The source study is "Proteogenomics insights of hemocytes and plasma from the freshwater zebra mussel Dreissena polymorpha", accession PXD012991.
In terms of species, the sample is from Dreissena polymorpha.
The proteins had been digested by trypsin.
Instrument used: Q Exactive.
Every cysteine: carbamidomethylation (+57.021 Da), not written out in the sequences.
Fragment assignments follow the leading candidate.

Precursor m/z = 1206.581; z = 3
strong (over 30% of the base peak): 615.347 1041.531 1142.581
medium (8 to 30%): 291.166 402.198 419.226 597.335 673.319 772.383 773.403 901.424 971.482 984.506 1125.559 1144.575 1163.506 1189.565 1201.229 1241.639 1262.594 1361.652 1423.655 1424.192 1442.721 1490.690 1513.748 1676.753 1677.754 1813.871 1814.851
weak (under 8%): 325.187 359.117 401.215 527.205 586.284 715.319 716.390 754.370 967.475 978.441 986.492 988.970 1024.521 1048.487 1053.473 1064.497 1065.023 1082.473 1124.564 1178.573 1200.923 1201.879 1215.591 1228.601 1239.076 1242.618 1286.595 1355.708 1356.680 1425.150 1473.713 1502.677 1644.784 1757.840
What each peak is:
y(6) 615.35
y(12) 1142.58
y(11) 1041.53
y(10) 984.51
b(11) 1163.51
y(3) 291.17
b(8) 772.38
y(4) 419.23
y(8) 773.40
b(12) 1262.59
b(13) 1361.65
y(15) 1442.72
b(9) 901.42
y(16) 1513.75
b(14) 1490.69
y(4)-17 402.20
y(20)^2+ 971.48
y(13) 1241.64
b(16) M+1 1677.75
b(7) 673.32
b(16) 1676.75
y(19) 1813.87
y(12)-17 1125.56
y(28)^2+ 1423.66
y(6)-18 597.34
precursor-17^3+ 1200.92
y(4)-18 401.22
y(22)^2+ 1064.50
b(8)-18 754.37
b(10) 1048.49
internal GDGE 359.12
internal PVQ 325.19
y(12)-18 1124.56
y(14) 1355.71
y(7) 716.39
y(24)^2+ 1178.57
b(6)-18 527.21
y(11)-17 1024.52
y(10)-17 967.48
Assignment: SVGDGEKVEFDVVEGEKGNEASNVTGPNGTPVQGSK
Posterior probability: 99%
Molecular formula: C151H241N43O60 | Theoretical neutral mass: 3616.7129 Da | Backbone bonds with an ion: 22 of 35 | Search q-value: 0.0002 | Protein's organism: Dreissena polymorpha | Stretches of unproven order: S1-K7, G15-E16, G18-E20, P27-N28, P31-V32, G34-K36